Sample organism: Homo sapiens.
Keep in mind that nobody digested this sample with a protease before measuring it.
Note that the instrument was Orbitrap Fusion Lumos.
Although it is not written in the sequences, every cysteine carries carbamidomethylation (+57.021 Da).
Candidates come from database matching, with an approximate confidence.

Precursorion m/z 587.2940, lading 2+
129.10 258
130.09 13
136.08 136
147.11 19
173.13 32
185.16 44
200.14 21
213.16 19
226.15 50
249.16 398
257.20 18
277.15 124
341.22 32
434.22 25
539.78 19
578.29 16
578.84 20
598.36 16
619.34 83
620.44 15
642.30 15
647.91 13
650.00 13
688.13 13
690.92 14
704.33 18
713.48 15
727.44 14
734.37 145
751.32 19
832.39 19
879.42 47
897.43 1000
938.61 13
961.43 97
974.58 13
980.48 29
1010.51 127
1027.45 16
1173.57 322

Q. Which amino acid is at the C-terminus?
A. Lysine (K)

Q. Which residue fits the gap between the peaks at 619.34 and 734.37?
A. Between the peaks lies a gap of 115.03, matching aspartate (D), for which the residue mass is 115.03.

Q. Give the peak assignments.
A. 147.11 y1 | 434.22 y4 | 619.34 y6 | 734.37 y7 | 897.43 y8 | 1010.51 y9 | 277.15 b2 | 129.10 y1-H2O | 130.09 y1-NH3 | 879.42 y8-H2O | 249.16 a2 | 578.29 precursor-H2O^2 | 1173.57 precursor | 136.08 Imm-Y

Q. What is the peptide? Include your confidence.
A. YIYDGKTGEK [very high]

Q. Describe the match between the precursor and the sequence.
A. The calculated m/z equals 587.2930; accordingly, the error equals +1.8 ppm.

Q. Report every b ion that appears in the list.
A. b2.